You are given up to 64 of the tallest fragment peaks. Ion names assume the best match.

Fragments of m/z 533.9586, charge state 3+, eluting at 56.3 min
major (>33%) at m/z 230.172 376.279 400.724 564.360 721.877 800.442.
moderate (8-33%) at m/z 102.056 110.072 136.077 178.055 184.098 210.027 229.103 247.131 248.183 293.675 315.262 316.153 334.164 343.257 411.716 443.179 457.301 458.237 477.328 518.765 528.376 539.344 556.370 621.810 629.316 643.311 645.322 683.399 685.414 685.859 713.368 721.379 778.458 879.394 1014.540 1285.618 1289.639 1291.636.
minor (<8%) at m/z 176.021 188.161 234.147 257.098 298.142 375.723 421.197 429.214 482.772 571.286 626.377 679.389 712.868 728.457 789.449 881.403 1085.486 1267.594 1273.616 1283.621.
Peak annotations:
mz,ion
376.279,y1 +K[+229.1629]
477.328,y2 +T
564.360,y3 +S
400.724,y5^2 +VD[+21.9819]
458.237,y6^2 +D
629.316,y9^2 +NVE
343.257,b1 +[+229.1629]-L
457.301,b2 +N
556.370,b3 +V
685.414,b4 +E
800.442,b5 +D
539.344,b3-NH3
315.262,a1
528.376,a3
102.056,immonium E
230.172,intact tag
Top candidate: [+229.1629]-LNVEDVDSTK[+229.1629], carrying a sodium ion in place of a proton (+21.982 Da) at an undetermined site
Confidence: 90%
From protein: Secretogranin-3 (SCG3, Q8WXD2); Location: 103-112; Species: Homo sapiens; Observed mass: 1598.854 Da

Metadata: Species in the dataset: Homo sapiens and Rattus norvegicus. Proteins were subjected to digestion with trypsin. The peptide ions were fragmented by HCD; the mass spectrometer was Orbitrap Fusion Lumos.